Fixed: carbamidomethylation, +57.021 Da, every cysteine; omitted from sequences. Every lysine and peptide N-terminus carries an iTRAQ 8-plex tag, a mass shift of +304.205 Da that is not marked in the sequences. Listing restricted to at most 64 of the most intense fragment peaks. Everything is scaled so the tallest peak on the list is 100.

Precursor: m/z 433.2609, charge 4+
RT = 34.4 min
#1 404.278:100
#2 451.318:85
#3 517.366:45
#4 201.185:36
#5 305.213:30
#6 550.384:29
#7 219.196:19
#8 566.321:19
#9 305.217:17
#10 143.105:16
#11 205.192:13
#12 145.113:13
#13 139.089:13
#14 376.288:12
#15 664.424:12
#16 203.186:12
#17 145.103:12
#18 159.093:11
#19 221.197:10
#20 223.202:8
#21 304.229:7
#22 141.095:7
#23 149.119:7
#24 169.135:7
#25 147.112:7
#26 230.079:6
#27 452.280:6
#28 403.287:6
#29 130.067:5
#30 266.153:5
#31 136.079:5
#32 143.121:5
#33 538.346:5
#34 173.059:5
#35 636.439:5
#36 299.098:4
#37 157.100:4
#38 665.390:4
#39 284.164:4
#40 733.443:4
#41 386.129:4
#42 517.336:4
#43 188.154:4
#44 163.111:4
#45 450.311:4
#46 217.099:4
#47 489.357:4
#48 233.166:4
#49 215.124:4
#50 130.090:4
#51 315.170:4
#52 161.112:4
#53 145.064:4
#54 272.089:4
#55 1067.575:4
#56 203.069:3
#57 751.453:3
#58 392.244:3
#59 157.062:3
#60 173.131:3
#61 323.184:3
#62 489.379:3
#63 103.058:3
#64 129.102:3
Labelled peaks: [(451.318, "y1 +K"), (550.384, "y2 +V"), (404.278, "b1 +V"), (517.366, "b2 +L"), (664.424, "b3 +F"), (751.453, "b4 +S"), (733.443, "b4-H2O"), (376.288, "a1"), (489.379, "a2"), (636.439, "a3"), (305.213, "tag ion")]
Putative peptide: VLFSSNGGIVK picked at isotope +1, probability 0.60
Measured neutral mass: 1729.014 Da (M+1 peak)

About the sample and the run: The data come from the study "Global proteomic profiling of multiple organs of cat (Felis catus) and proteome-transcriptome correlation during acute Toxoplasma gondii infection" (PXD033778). The origin of the sample is Felis catus. Sample details: time: 7 days post-infection. Digestion: trypsin. Data were collected on TripleTOF 5600.